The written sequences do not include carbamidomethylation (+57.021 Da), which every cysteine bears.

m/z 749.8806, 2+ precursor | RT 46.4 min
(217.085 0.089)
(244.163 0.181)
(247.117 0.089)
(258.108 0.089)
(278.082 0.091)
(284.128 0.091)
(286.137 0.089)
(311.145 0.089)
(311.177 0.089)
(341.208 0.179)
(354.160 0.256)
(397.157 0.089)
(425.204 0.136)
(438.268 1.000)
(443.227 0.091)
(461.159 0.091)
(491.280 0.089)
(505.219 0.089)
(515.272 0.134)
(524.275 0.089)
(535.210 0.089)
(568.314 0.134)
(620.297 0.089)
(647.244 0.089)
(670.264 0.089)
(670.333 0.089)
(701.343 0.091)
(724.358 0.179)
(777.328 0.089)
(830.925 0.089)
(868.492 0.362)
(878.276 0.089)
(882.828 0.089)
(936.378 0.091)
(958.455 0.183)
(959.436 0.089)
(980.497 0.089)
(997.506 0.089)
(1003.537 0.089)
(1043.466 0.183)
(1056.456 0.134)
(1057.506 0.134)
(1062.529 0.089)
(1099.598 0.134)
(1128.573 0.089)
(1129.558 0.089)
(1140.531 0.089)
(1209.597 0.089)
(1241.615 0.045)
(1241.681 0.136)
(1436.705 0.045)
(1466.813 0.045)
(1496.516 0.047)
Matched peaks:
244.163  y2
258.108  b2
354.160  b3-NH3
425.204  b4-NH3
438.268  y4
524.275  b5-NH3
724.358  y7
958.455  y9
1043.466  b10-H2O
1057.506  y10
1128.573  y11
1140.531  b11-H2O
Match: QELAVFSNGDPPPK
Match probability: 0.90
Modifications: none | Theoretical neutral mass: 1497.7464 Da | Error: +0.2 ppm | Matched intensity: 39% | Backbone bonds with an ion: 7 of 13

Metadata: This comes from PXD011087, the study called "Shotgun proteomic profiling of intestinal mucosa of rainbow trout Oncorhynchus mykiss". Biological source: Oncorhynchus mykiss. Conditions of this sample: material: posterior intestinal mucosa; treatment: mock exposure (sterile tryptic soya broth); time: 3 days post exposure; extract: FASP tryptic digest. Protease used: trypsin. What were the spectra measured on? TripleTOF 5600.